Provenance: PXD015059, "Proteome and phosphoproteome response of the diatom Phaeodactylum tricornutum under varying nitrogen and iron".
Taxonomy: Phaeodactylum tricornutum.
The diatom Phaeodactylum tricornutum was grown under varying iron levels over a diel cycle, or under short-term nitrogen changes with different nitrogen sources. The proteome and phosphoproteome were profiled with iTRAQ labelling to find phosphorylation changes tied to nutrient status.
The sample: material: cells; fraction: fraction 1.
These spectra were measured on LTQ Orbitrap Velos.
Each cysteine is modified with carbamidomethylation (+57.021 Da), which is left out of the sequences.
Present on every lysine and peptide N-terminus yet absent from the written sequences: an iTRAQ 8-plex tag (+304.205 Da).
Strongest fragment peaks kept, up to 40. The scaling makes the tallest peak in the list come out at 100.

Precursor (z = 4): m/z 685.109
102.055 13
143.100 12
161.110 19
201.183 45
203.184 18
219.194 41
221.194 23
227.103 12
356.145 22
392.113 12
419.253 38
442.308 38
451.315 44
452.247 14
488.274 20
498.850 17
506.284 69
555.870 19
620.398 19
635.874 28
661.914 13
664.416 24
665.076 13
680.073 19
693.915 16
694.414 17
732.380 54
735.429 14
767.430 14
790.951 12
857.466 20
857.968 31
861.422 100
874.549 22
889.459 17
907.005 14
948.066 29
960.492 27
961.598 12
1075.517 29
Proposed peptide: NSPEEVDEM(ox)M(ox)ENLKK
ID confidence: almost certain, 99%
Other contenders: -
PTMs: oxidation on M9 and oxidation on M10
Elemental formula: C94[13C]21H193N28[15N]3O40S2
Share of listed intensity explained: 66%
Bond coverage: 13 of 14
Residues the ladder does not order: P3-E4
Peak identities: 102.055 -> imm. E, 227.103 -> int PE, 356.145 -> int PEE, 392.113 -> int DEM(ox), 419.253 -> b1, 442.308 -> y2 2+, 451.315 -> y1, 488.274 -> b2-H2O, 498.850 -> y3 2+, 506.284 -> b2, 555.870 -> y4 2+, 620.398 -> y5 2+, 661.914 -> y6-CH4SO 2+, 693.915 -> y6 2+, 694.414 -> y6 2+ isotope, 732.380 -> b4, 735.429 -> y7-CH4SO 2+, 767.430 -> y7 2+, 857.466 -> y9-CH4SO 2+, 857.968 -> y9-CH4SO 2+ isotope, 861.422 -> b5, 889.459 -> y9 2+, 960.492 -> b6, 1075.517 -> b7